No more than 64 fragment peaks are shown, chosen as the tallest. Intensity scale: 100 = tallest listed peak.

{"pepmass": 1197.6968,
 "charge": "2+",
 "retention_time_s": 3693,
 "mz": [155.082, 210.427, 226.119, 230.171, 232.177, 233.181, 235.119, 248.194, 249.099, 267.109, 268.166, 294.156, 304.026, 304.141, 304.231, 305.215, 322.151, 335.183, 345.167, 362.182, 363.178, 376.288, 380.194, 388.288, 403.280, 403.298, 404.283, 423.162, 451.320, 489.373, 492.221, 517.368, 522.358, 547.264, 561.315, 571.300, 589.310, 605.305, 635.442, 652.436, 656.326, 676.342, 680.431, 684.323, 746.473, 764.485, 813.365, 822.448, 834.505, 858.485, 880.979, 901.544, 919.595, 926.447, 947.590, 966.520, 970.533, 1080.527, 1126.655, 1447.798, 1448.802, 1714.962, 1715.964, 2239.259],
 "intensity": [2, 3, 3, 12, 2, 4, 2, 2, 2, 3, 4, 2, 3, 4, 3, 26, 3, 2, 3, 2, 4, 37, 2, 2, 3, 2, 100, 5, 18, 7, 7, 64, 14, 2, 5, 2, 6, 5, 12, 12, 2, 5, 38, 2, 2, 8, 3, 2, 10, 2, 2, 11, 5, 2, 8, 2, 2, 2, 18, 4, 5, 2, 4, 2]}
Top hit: (tmtpro)-VIYPGLPSHPQHELAK(tmtpro)
Certainty: 99%
Other contenders: none
Formula: C99[13C]14H178N24[15N]4O28
Cleavages seen: 11 of 15
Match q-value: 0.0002
Protein: Cystathionine gamma-lyase (Cth, P18757)
Protein's organism: Rattus norvegicus
Observed mass: 2393.379 Da
Peak assignments: {"int PG": 155.082, "int PQ": 226.119, "int HP": 235.119, "int HE-H2O": 249.099, "int HE": 267.109, "int PGL": 268.166, "int PSH-H2O": 304.141, "tag ion": 305.215, "int PSH": 322.151, "int HEL-H2O": 362.182, "int HPQ": 363.178, "a1": 376.288, "int HEL": 380.194, "b1": 404.283, "y1": 451.320, "a2": 489.373, "int PQHE": 492.221, "b2": 517.368, "y2": 522.358, "int PSHPQ": 547.264, "int PGLPSH": 589.310, "int PQHEL": 605.305, "y3": 635.442, "a3": 652.436, "int PQHELA": 676.342, "b3": 680.431, "int PSHPQH": 684.323, "y4-H2O": 746.473, "y4": 764.485, "b5": 834.505, "y5": 901.544, "a6": 919.595, "b6": 947.590, "y7": 1126.655, "y10": 1447.798, "y10 isotope": 1448.802, "y13": 1714.962, "y13 isotope": 1715.964}

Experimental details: Species: Rattus norvegicus. Proteins were proteolysed with trypsin. The peptide ions were fragmented by HCD; the mass spectrometer was Q Exactive HF.